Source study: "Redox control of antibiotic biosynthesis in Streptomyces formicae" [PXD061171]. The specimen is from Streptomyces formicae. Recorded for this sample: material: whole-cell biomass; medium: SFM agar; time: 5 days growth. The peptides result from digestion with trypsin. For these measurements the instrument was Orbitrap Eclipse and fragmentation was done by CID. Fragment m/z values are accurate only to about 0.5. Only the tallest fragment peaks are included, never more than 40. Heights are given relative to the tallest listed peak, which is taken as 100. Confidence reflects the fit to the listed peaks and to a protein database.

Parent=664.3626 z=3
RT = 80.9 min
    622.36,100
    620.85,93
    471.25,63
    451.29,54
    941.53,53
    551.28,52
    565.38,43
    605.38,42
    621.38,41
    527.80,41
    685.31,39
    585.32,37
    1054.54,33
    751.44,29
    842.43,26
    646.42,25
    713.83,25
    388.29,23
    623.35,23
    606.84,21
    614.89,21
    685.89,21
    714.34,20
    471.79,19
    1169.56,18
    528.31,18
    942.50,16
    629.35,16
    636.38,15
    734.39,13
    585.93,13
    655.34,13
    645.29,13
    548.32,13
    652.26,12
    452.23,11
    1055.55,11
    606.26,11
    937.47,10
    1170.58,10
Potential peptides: {"[TMTpro]-SYTWVLDAEGNK[TMTpro]": "near certain, 99%"}
Theoretical neutral mass: 1990.0657 Da
Explained intensity: 70%
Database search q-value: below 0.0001
Observed mass: 1990.066 Da
Residues the ladder does not order: S1-W4
Ion assignments:
- 451.29: y1
- 565.38: y2
- 622.36: y3
- 751.44: y4
- 937.47: y6
- 842.43: b4
- 941.53: b5
- 471.25: b5++
- 1054.54: b6
- 527.80: b6++
- 1169.56: b7
- 585.32: b7++
- 620.85: b8++
- 685.31: b9++
- 713.83: b10++
- 548.32: y2-NH3
- 605.38: y3-NH3
- 734.39: y4-NH3
- 452.23: y1 M+1
- 606.26: y3-NH3 M+1
- 623.35: y3 M+1
- 942.50: b5 M+1
- 1055.55: b6 M+1
- 1170.58: b7 M+1